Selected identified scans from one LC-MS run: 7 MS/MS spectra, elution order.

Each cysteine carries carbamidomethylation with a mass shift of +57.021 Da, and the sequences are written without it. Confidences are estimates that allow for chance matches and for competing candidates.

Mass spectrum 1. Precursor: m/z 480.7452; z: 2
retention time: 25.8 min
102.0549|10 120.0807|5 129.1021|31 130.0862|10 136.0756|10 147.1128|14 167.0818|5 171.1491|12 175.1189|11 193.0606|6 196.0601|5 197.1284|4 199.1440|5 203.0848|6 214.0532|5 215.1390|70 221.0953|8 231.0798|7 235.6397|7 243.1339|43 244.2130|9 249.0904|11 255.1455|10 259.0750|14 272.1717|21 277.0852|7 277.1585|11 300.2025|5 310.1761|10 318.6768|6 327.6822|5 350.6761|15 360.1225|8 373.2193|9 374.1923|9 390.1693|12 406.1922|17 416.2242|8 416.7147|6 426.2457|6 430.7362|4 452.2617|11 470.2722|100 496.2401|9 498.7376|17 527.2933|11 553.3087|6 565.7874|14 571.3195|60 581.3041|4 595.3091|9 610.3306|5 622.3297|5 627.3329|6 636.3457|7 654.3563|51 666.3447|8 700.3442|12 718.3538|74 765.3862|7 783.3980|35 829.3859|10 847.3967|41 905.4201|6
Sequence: IEM[Oxidation]TPTPR
Estimated probability: 99%
Modified residues: oxidation on M3 | Cleavages seen: 7 of 7 | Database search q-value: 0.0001 | Neutral mass: 959.476 Da
Ions assigned:
| m/z | ion |
|---|---|
| 102.0549 | imm(E) |
| 175.1189 | y1 |
| 215.1390 | a2 |
| 221.0953 | int M[Oxidation]T-CO |
| 231.0798 | int M[Oxidation]T-H2O |
| 235.6397 | y4²⁺ |
| 243.1339 | b2 |
| 249.0904 | int M[Oxidation]T |
| 255.1455 | y2-NH3 |
| 259.0750 | int EM[Oxidation]-H2O |
| 272.1717 | y2 |
| 277.0852 | int EM[Oxidation] |
| 277.1585 | y5-H2O²⁺ |
| 350.6761 | y6-H2O²⁺ |
| 373.2193 | y3 |
| 390.1693 | b3 |
| 452.2617 | y4-H2O |
| 470.2722 | y4 |
| 553.3087 | y5-H2O |
| 571.3195 | y5 |
| 654.3563 | y6-CH4SO |
| 700.3442 | y6-H2O |
| 718.3538 | y6 |
| 783.3980 | y7-CH4SO |
| 829.3859 | y7-H2O |
| 847.3967 | y7 |

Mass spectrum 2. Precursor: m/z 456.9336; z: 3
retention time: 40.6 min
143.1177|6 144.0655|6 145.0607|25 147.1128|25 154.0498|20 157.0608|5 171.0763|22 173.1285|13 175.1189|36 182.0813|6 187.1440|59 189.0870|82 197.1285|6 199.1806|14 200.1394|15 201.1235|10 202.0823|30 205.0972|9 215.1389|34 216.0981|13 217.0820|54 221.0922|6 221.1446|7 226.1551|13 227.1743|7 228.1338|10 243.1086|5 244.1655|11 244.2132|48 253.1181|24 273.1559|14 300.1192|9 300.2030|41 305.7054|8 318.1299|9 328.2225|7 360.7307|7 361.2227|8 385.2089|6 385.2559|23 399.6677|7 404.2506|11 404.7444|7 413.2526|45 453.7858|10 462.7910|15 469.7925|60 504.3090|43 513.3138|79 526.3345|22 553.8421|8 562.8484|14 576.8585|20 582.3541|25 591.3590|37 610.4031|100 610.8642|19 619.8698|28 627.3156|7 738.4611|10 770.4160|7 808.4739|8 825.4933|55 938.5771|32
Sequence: SETIISQPKPIR
Estimated probability: 99%
Modified residues: none | Cleavages seen: 8 of 11 | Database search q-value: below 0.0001 | From protein: Rap-GAP domain-containing protein (EHI_138990, B1N3Q0) | Neutral mass: 1367.779 Da
Ions assigned:
| m/z | ion |
|---|---|
| 173.1285 | int IS-CO |
| 175.1189 | y1 |
| 187.1440 | int TI-CO |
| 189.0870 | a2 |
| 197.1285 | int TI-H2O |
| 199.1806 | int II-CO |
| 201.1235 | int IS |
| 215.1389 | int TI |
| 216.0981 | int SQ |
| 217.0820 | b2 |
| 226.1551 | int PK |
| 227.1743 | int II |
| 300.1192 | b3-H2O |
| 305.7054 | y5²⁺ |
| 318.1299 | b3 |
| 328.2225 | int TII |
| 361.2227 | y6-NH3²⁺ |
| 385.2559 | y3 |
| 413.2526 | y7²⁺ |
| 469.7925 | y8²⁺ |
| 526.3345 | y9²⁺ |
| 576.8585 | y10²⁺ |
| 610.4031 | y5 |
| 738.4611 | y6 |
| 808.4739 | y7-NH3 |
| 825.4933 | y7 |
| 938.5771 | y8 |

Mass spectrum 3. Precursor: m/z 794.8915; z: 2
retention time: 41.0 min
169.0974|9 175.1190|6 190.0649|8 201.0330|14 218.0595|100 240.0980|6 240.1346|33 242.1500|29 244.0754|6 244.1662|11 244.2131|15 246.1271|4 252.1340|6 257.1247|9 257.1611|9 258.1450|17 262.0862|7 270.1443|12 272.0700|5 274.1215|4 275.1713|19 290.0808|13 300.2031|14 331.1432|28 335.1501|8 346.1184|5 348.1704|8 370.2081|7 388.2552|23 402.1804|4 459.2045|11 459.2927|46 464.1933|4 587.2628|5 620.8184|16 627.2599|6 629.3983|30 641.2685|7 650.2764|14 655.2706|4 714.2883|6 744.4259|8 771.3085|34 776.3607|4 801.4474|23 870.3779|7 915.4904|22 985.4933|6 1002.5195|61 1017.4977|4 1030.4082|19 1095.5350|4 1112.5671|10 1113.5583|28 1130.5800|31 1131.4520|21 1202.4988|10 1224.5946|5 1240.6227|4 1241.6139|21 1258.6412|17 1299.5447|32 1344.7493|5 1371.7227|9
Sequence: GCIQQSNGDGIALQK
Estimated probability: 99%
Modified residues: only the fixed ones | Cleavages seen: 11 of 14 | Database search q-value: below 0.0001 | From protein: BRO1 domain-containing protein (EHI_167710, C4M7Z2) | Neutral mass: 1587.768 Da
Ions assigned:
| m/z | ion |
|---|---|
| 190.0649 | a2 |
| 218.0595 | b2 |
| 242.1500 | int IQ |
| 246.1271 | int CI-CO |
| 257.1247 | int QQ |
| 257.1611 | y2-H2O |
| 258.1450 | y2-NH3 |
| 274.1215 | int CI |
| 275.1713 | y2 |
| 331.1432 | b3 |
| 370.2081 | int IQQ |
| 388.2552 | y3 |
| 402.1804 | int CIQ |
| 459.2045 | b4 |
| 459.2927 | y4 |
| 587.2628 | b5 |
| 620.8184 | y12-H2O²⁺ |
| 629.3983 | y6 |
| 744.4259 | y7 |
| 771.3085 | b7-NH3 |
| 801.4474 | y8 |
| 915.4904 | y9 |
| 985.4933 | y10-NH3 |
| 1002.5195 | y10 |
| 1112.5671 | y11-H2O |
| 1113.5583 | y11-NH3 |
| 1130.5800 | y11 |
| 1240.6227 | y12-H2O |
| 1241.6139 | y12-NH3 |
| 1258.6412 | y12 |
| 1371.7227 | y13 |
Probably co-isolated: ECPATCVGSYECR (2+), giving y1 175.1190, b2 290.0808, y2 335.1501, y3 464.1933, y4 627.2599, y5 714.2883, y7 870.3779, y8 1030.4082, y9 1131.4520, y10 1202.4988, y11 1299.5447

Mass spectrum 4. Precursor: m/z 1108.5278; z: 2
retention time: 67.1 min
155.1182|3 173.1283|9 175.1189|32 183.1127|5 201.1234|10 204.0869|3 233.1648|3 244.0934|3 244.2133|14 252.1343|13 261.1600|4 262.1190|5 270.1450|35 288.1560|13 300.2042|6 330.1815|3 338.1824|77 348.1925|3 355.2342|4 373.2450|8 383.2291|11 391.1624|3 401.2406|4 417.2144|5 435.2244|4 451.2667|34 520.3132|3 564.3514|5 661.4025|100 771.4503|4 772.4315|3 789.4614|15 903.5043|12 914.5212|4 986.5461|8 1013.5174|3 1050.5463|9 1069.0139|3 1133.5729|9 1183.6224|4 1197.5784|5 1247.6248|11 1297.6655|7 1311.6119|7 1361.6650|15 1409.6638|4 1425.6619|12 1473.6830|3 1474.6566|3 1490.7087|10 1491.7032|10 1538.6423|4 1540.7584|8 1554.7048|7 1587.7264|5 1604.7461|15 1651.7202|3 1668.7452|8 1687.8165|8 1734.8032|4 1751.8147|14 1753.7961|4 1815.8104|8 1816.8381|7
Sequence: LSSIFNENNM[Oxidation]M[Oxidation]NQPLIYR
Estimated probability: 99%
Modified residues: oxidation on M10 and oxidation on M11 | Cleavages seen: 16 of 17 | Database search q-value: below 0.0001 | From protein: Uncharacterized protein (EHI_105170, C4M122) | Neutral mass: 2215.041 Da
Ions assigned:
| m/z | ion |
|---|---|
| 173.1283 | a2 |
| 175.1189 | y1 |
| 183.1127 | b2-H2O |
| 201.1234 | b2 |
| 233.1648 | int IF-CO |
| 244.0934 | int NE |
| 261.1600 | int IF |
| 262.1190 | int FN |
| 270.1450 | b3-H2O |
| 288.1560 | b3 |
| 330.1815 | int SIF-H2O |
| 338.1824 | y2 |
| 348.1925 | int SIF |
| 373.2450 | a4 |
| 383.2291 | b4-H2O |
| 391.1624 | int FNE |
| 401.2406 | b4 |
| 435.2244 | int SSIF |
| 451.2667 | y3 |
| 564.3514 | y4 |
| 661.4025 | y5 |
| 772.4315 | y6-NH3 |
| 789.4614 | y6 |
| 903.5043 | y7 |
| 986.5461 | y8-CH4SO |
| 1050.5463 | y8 |
| 1133.5729 | y9-CH4SO |
| 1197.5784 | y9 |
| 1247.6248 | y10-CH4SO |
| 1311.6119 | y10 |
| 1361.6650 | y11-CH4SO |
| 1425.6619 | y11 |
| 1490.7087 | y12-CH4SO |
| 1491.7032 | y12-CH4SO iso1 |
| 1554.7048 | y12 |
| 1604.7461 | y13-CH4SO |
| 1651.7202 | y13-NH3 |
| 1668.7452 | y13 |
| 1751.8147 | y14-CH4SO |
| 1815.8104 | y14 |

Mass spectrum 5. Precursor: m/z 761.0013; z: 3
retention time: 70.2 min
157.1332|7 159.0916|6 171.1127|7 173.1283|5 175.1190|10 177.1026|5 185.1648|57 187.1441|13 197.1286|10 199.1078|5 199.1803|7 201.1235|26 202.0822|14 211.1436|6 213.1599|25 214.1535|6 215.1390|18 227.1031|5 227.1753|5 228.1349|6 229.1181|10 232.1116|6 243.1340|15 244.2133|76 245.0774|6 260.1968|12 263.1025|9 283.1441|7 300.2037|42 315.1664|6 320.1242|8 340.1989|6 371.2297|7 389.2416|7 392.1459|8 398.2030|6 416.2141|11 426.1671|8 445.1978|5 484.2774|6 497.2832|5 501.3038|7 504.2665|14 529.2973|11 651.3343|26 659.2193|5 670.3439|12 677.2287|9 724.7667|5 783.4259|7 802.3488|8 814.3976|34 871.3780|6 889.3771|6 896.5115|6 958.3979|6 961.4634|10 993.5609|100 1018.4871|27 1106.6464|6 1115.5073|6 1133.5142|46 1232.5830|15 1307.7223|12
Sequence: VISGNGCNSCVDGFYFDEIK
Estimated probability: 99%
Modified residues: only the fixed ones | Cleavages seen: 12 of 19 | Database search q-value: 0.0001 | From protein: EGF-like domain-containing protein (EHI_006980, A0A8U0WPN4) | Neutral mass: 2279.982 Da
Ions assigned:
| m/z | ion |
|---|---|
| 185.1648 | a2 |
| 213.1599 | b2 |
| 260.1968 | y2 |
| 320.1242 | int DGF |
| 371.2297 | y3-H2O |
| 389.2416 | y3 |
| 392.1459 | int FDE |
| 426.1671 | int YFD |
| 504.2665 | y4 |
| 651.3343 | y5 |
| 802.3488 | b8 |
| 814.3976 | y6 |
| 871.3780 | b9-H2O |
| 889.3771 | b9 |
| 961.4634 | y7 |
| 1018.4871 | y8 |
| 1115.5073 | y9-H2O |
| 1133.5142 | y9 |
| 1232.5830 | y10 |
Probably co-isolated: LTSNLPLITTSSFK (2+), giving b2 215.1390, b4 416.2141, b5 529.2973, y6 670.3439, y7 783.4259, y8 896.5115, y9 993.5609, y10 1106.6464, y12 1307.7223

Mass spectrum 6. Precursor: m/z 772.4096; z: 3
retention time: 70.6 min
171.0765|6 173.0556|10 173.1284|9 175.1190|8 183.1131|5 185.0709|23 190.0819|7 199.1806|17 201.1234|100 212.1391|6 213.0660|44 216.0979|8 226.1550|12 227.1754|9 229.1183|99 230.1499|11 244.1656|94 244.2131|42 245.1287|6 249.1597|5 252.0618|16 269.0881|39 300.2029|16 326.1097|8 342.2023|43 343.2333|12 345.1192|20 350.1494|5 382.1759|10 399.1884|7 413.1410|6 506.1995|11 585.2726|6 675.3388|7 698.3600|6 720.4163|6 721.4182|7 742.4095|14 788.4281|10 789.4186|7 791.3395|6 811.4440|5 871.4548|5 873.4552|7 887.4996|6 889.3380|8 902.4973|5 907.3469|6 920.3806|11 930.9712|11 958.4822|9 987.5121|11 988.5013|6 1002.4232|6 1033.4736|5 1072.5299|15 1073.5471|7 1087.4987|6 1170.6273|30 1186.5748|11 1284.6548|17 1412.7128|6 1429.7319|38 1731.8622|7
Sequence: DLILDSTKPFINSEGDQVVPK
Estimated probability: 99%
Modified residues: none | Cleavages seen: 11 of 20 | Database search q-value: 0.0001 | From protein: Cleavage and polyadenylation specificity factor 73 kDa subunit, putative (EHI_136170, C4M297) | Neutral mass: 2314.207 Da
Ions assigned:
| m/z | ion |
|---|---|
| 173.0556 | int GD |
| 199.1806 | int LI-CO |
| 201.1234 | a2 |
| 212.1391 | int TK-H2O |
| 226.1550 | y2-H2O |
| 227.1754 | int LI |
| 229.1183 | b2 |
| 230.1499 | int TK |
| 244.1656 | y2 |
| 245.1287 | int PF |
| 342.2023 | b3 |
| 343.2333 | y3 |
| 742.4095 | y7 |
| 871.4548 | y8 |
| 873.4552 | y16²⁺ |
| 930.9712 | y17²⁺ |
| 958.4822 | y9 |
| 987.5121 | y18²⁺ |
| 1072.5299 | y10 |
| 1412.7128 | y13-NH3 |
| 1429.7319 | y13 |

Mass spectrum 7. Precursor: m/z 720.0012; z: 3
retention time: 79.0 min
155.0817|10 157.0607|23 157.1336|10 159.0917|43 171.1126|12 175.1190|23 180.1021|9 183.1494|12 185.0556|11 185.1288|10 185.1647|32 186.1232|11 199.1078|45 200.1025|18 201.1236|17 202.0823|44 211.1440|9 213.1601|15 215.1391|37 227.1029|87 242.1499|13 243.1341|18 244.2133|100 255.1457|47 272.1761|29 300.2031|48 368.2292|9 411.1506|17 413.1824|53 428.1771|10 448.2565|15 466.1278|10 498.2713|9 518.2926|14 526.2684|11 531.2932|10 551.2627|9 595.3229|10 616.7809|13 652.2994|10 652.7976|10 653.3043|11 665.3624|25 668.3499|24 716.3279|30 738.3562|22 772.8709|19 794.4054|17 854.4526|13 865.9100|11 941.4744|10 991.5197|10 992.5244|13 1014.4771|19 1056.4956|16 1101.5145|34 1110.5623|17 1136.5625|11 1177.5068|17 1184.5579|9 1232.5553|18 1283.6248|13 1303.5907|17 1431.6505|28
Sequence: SNPEWIGAAMSCSVHYLHV
Estimated probability: 99%
Modified residues: only the fixed ones | Cleavages seen: 13 of 18 | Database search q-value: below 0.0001 | From protein: Protein TRANSPARENT TESTA GLABRA (EHI_105120, C4M117) | Neutral mass: 2156.982 Da
Ions assigned:
| m/z | ion |
|---|---|
| 159.0917 | imm(W) |
| 185.0556 | b2-NH3 |
| 200.1025 | int GAA |
| 202.0823 | b2 |
| 242.1499 | int IGA |
| 255.1457 | y2 |
| 368.2292 | y3 |
| 411.1506 | b4-NH3 |
| 413.1824 | int PEW |
| 428.1771 | b4 |
| 526.2684 | int PEWI |
| 531.2932 | y4 |
| 551.2627 | y9²⁺ |
| 616.7809 | y10²⁺ |
| 652.2994 | y11²⁺ |
| 652.7976 | y11²⁺ iso1 |
| 653.3043 | y11²⁺ iso2 |
| 668.3499 | y5 |
| 716.3279 | y13²⁺ |
| 772.8709 | y14²⁺ |
| 854.4526 | y7 |
| 865.9100 | y15²⁺ |
| 1014.4771 | y8 |
| 1101.5145 | y9 |
| 1232.5553 | y10 |
| 1303.5907 | y11 |
| 1431.6505 | y13 |

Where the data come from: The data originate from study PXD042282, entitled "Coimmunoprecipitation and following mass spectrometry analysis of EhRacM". The material is from Entamoeba histolytica HM-1:IMSS. Sample details: strain: HM-1:IMSS; material: trophozoites; genotype: empty vector (pEhEx-HA mock); treatment: DSP crosslinking; medium: BIS medium; extract: anti-HA co-immunoprecipitation eluate. Peptides were produced with trypsin as the protease. MS instrument: Orbitrap Fusion Lumos.